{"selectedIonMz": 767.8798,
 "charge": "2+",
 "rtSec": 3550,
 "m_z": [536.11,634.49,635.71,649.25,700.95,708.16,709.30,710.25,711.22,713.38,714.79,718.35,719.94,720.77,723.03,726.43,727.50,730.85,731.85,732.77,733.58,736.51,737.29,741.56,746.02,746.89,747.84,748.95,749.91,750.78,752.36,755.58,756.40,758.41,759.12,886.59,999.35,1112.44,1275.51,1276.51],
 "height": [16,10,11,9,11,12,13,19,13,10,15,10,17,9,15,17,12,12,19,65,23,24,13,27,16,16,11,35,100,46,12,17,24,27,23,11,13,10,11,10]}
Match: (cam)-TTYIIQNGNYYK
Est. probability: 40%
Neutral mass: 1533.745 Da
Assigned peaks: y6 758.41 | y8 999.35 | y9 1112.44 | y10 1275.51 | b4 536.11 | b5 649.25 | y10 isotope 1276.51

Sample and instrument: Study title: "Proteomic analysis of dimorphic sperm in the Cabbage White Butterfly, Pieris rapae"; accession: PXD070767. Species sampled: Pieris rapae rapae. Sample details: health: wild-caught adult male. Digestion protease: trypsin. MS instrument: Orbitrap Fusion Lumos | fragmentation: CID. Fragment m/z values are accurate only to about 0.5.